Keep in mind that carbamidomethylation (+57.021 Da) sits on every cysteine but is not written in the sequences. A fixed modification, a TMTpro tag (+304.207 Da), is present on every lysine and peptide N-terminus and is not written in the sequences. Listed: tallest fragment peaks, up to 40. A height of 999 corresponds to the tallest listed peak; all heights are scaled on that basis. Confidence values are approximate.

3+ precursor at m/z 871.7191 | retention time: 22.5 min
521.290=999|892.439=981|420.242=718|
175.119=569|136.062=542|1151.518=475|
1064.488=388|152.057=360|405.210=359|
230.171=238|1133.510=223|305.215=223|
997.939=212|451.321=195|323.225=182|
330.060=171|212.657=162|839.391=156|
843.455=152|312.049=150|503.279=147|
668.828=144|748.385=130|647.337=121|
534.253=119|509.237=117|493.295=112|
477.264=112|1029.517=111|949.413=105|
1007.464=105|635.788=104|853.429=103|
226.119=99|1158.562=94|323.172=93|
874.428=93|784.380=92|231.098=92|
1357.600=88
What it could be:
1) DTPPQGEES[Phospho]HSGDGSTLETER, 0.55
2) DTPPQGEESHS[Phospho]GDGSTLETER, 0.40
Source protein: Condensin complex subunit 2 (Ncaph, Q8C156); Protein's organism: Mus musculus; Neutral mass: 2612.135 Da
Labelled peaks under the best match:
y1: 175.119
y3: 405.210
y4: 534.253
y5: 647.337
y6: 748.385
y8: 892.439
y9: 1007.464
y10: 1064.488
y11: 1151.518
b1: 420.242
b2: 521.290
b5: 843.455
b7: 1029.517
b8: 1158.562
y8-H2O: 874.428
y11-H2O: 1133.510
y12-H2O^2+: 635.788
y13-H3PO4: 1357.600
y18-H3PO4^2+: 949.413
y19-H3PO4^2+: 997.939
b2-H2O: 503.279
a2: 493.295
internal PQ: 226.119
internal ET: 231.098
internal PPQ: 323.172
internal PPQGE: 509.237
tag ion: 305.215

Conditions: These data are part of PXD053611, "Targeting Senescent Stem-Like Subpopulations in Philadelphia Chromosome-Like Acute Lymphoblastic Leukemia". Sample origin: Mus musculus. Conditions of this sample: run type: fraction series; material: leukemia cells from xenograft; health: CRLF2-rearranged Ph-like B-cell acute lymphoblastic leukemia; treatment: ruxolitinib in vivo; extract: TiO2 phosphopeptide enrichment; mixed channels: ruxolitinib 0, 3, 7, 28, 56 days in two xenograft models; fraction: 3. Digestion of the proteins employed trypsin. MS instrument: Q Exactive HF | fragmentation: HCD.